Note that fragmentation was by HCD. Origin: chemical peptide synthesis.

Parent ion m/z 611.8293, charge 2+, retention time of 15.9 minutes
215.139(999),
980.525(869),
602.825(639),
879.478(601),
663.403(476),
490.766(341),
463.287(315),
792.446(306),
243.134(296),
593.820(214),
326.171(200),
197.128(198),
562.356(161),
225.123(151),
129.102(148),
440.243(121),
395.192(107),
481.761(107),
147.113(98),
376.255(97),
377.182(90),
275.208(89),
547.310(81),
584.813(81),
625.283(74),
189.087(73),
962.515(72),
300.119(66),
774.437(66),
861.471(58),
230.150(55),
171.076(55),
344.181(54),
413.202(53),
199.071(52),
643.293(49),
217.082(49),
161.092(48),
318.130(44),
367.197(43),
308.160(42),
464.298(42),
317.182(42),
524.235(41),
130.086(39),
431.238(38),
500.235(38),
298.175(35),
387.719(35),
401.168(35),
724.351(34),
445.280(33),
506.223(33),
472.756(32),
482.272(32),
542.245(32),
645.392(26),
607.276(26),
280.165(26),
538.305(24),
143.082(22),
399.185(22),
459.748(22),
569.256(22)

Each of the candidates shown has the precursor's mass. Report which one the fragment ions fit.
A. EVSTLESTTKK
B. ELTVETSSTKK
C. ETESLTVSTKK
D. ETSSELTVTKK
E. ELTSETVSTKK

Candidate E. Matched fragment ions of the b and y series: 4 for A, 11 for B, 7 for C, 5 for D and 14 for E.

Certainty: 0.99
What each peak is: 147.113 y_1, 275.208 y_2, 376.255 y_3, 463.287 y_4, 562.356 y_5, 663.403 y_6, 792.446 y_7, 879.478 y_8, 440.243 y_8^2+, 980.525 y_9, 490.766 y_9^2+, 547.310 y_10^2+, 243.134 b_2, 344.181 b_3, 129.102 y_1-H2O, 130.086 y_1-NH3, 445.280 y_4-H2O, 645.392 y_6-H2O, 774.437 y_7-H2O, 387.719 y_7-H2O^2+, 861.471 y_8-H2O, 431.238 y_8-H2O^2+, 962.515 y_9-H2O, 481.761 y_9-H2O^2+, 538.305 y_10-H2O^2+, 225.123 b_2-H2O, 326.171 b_3-H2O, 413.202 b_4-H2O, 542.245 b_5-H2O, 643.293 b_6-H2O, 215.139 a_2, 602.825 precursor-H2O^2+, 161.092 internal TS-CO, 171.076 internal TS-H2O, 189.087 internal TS, 199.071 internal SE-H2O, 217.082 internal SE, 230.150 internal TK, 300.119 internal TSE-H2O, 317.182 internal STK, 318.130 internal TSE